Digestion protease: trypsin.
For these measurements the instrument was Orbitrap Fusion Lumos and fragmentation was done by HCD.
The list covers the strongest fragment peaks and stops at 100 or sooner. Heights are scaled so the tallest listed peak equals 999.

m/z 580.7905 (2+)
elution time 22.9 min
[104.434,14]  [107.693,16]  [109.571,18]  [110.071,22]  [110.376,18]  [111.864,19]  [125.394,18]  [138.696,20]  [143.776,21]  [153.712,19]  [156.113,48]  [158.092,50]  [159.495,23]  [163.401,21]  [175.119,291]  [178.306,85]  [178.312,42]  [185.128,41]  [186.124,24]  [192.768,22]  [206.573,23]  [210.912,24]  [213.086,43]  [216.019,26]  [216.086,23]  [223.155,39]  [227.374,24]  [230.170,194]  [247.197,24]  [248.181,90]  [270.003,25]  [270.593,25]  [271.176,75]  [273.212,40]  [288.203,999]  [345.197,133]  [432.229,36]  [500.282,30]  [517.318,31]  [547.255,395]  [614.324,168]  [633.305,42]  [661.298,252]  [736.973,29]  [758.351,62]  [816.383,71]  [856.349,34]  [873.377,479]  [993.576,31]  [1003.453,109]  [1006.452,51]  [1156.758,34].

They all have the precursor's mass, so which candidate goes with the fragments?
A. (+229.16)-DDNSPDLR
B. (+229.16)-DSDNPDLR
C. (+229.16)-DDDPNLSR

Choose B, (+229.16)-DSDNPDLR. Matching b and y ions: 8 for A, 11 for B and 3 for C.

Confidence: 99%
Interpreted peaks: 288.20 is y2; 873.38 is b6; 547.26 is b3; 175.12 is y1; 661.30 is b4; 230.17 is whole tag; 614.32 is y5; 345.20 is b1; 271.18 is y2-NH3; 816.38 is y7; 758.35 is b5; 158.09 is y1-NH3; 213.09 is internal PD; 633.31 is a4; 432.23 is b2; 856.35 is b6-NH3; 500.28 is y4